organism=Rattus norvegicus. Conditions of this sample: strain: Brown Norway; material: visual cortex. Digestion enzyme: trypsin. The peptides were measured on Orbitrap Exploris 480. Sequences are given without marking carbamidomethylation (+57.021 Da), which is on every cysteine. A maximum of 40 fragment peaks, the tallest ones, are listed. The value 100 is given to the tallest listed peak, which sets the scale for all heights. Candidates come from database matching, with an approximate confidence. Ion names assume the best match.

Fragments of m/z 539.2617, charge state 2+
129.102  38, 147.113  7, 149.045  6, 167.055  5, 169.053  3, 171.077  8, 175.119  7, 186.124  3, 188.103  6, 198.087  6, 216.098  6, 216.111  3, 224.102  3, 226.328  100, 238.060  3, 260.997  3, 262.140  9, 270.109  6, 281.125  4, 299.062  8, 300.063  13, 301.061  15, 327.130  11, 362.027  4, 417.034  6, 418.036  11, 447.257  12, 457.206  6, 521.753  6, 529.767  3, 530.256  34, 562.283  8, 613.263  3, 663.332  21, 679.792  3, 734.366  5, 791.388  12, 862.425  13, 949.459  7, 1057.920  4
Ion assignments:
- y1 +K, 147.11
- y2 +D, 262.14
- y4 +GK, 447.26
- y5 +N[+0.9840], 562.28
- y6 +T, 663.33
- y7 +A, 734.37
- y8 +G, 791.39
- y9 +A, 862.43
- y10 +S, 949.46
- b2 +QS, 216.10
- y1-H2O, 129.10
- b2-H2O, 198.09
- b3-NH3, 270.11
- b4-NH3, 327.13
- b7-H2O, 613.26
- b10-H2O^2+, 457.21
- a2, 188.10
- parent-H2O^2+, 530.26
- GK internal, 186.12
Best match: QSAGATN[+0.9840]GKDK (99%)
Modified residues: deamidation on N7
Formula: C42H72N14O19
Monoisotopic mass: 1076.5098 Da
Error: -0.9 ppm
Matched intensity: 50%
Bond coverage: 9 of 10
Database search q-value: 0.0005
Species: Rattus norvegicus
Order not fixed by the main ion series: G8-K9